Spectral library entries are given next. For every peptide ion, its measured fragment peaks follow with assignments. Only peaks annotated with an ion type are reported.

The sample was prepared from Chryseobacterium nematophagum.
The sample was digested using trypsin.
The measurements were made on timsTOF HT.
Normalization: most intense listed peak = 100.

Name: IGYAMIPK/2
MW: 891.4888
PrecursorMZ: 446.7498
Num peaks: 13
244.163 19 y2
292.130 25 internal GYA
353.186 13 y6-NH3++
357.255 12 y3
366.147 11 internal YAM
405.217 17 b4
488.298 11 y4
508.263 16 a5
536.255 16 b5
559.324 47 y5
705.357 7 y6-NH3
722.394 50 y6
779.414 100 y7
Estimated confidence: 99%

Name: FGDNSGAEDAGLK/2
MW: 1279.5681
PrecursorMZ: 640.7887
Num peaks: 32
317.222 2 y3
320.124 14 b3
374.130 3 internal GDNS
388.254 16 y4
415.207 2 y9-H2O++
417.135 3 b4-NH3
434.173 2 b4
472.229 2 y10-H2O++
472.723 3 y10-NH3++
503.191 5 b5-H2O
503.283 14 y5
504.172 9 b5-NH3
521.196 7 b5
558.250 6 y12-H2O++
632.270 12 precursor-NH3++
632.328 48 y6
703.363 39 y7
742.381 4 y8-H2O
760.384 100 y8
829.406 9 y9-H2O
847.416 63 y9
875.315 3 b9-H2O
893.331 2 b9
944.429 8 y10-NH3
961.464 29 y10
1058.464 8 y11-H2O
1059.463 8 y11-NH3
1076.486 23 y11
1116.459 5 b12-H2O
1116.486 26 y12-NH3
1133.509 41 y12
1280.574 54 precursor
Estimated confidence: 99%

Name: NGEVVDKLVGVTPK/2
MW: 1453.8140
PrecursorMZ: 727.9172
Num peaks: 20
244.167 2 y2
301.115 5 b3
345.214 3 y3
400.183 5 b4
501.304 3 y5
600.373 3 y6
614.281 2 b6
633.380 1 y12-H2O++
713.459 2 y7
841.552 3 y8
855.456 3 b8
954.533 2 b9
956.580 7 y9
1055.646 10 y10
1110.610 2 b11
1154.715 7 y11
1211.658 3 b12
1283.760 3 y12
1340.781 4 y13
1454.825 100 precursor
Estimated confidence: 99%